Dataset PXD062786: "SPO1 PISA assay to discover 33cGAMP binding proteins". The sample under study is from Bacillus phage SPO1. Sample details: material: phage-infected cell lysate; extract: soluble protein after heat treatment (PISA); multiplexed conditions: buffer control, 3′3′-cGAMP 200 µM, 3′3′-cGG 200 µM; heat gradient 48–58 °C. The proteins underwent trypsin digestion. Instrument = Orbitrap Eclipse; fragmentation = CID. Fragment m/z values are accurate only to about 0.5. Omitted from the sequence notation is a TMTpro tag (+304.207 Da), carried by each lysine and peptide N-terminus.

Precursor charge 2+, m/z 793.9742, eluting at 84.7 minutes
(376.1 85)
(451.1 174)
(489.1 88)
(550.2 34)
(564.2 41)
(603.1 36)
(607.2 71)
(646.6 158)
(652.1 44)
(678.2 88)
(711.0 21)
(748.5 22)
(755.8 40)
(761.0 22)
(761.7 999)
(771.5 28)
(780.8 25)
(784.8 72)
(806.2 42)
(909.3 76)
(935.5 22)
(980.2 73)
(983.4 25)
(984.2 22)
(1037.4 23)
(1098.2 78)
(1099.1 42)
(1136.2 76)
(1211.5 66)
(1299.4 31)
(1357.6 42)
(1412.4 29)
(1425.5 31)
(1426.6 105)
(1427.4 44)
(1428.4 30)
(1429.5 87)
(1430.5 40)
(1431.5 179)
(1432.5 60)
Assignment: AIYEQAGVK (confidence 99%)
Intensity explained: 29%; Measured neutral mass: 1585.934 Da; Residues whose order the peaks leave open: none
Explained peaks: 376.1: b1; 451.1: y1; 489.1: b2; 550.2: y2; 607.2: y3; 652.1: b3; 678.2: y4; 784.8: prec-18(2+); 806.2: y5; 909.3: b5; 980.2: b6; 1037.4: b7; 1211.5: y8